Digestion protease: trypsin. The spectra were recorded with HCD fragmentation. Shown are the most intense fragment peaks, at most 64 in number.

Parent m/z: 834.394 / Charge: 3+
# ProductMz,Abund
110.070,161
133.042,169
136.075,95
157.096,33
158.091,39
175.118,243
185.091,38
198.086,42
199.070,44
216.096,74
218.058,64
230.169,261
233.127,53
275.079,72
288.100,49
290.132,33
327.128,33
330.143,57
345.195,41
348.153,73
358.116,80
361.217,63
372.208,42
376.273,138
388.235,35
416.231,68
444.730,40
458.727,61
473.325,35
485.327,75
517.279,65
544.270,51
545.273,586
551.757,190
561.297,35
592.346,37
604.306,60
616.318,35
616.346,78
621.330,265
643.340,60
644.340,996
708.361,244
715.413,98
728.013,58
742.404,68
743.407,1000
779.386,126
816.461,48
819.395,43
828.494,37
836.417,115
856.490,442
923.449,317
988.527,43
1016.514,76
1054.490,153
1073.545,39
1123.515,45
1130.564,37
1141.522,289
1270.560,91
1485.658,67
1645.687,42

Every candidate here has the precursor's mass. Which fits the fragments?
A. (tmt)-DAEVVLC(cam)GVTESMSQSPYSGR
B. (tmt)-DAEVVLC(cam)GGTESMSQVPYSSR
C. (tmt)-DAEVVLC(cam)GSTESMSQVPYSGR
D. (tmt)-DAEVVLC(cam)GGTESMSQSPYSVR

D
Totals of matched b and y ions: 11 for A, 18 for B, 11 for C and 20 for D.

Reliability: 0.99
Assignments:
133.042 C(cam) immonium
136.075 Y immonium
157.096 int(SP-CO)
158.091 y1-NH3
175.118 y1
185.091 int(SP)
198.086 int(SQ-H2O)
216.096 int(SQ)
218.058 int(C(cam)G)
230.169 whole tag
275.079 int(C(cam)GG)
330.143 int(SPY-H2O)
345.195 b1
348.153 int(SPY)
361.217 y3
388.235 a2
416.231 b2
517.279 a3
545.273 b3
604.306 y5-NH3
616.346 a4
621.330 y5
644.340 b4
708.361 y6
715.413 a5
743.407 b5
819.395 y7-NH3
828.494 a6
836.417 y7
856.490 b6
923.449 y8
988.527 a7
1016.514 b7
1054.490 y9
1073.545 b8
1123.515 y10-H2O
1130.564 b9
1141.522 y10
1270.560 y11
1485.658 y14
1645.687 y15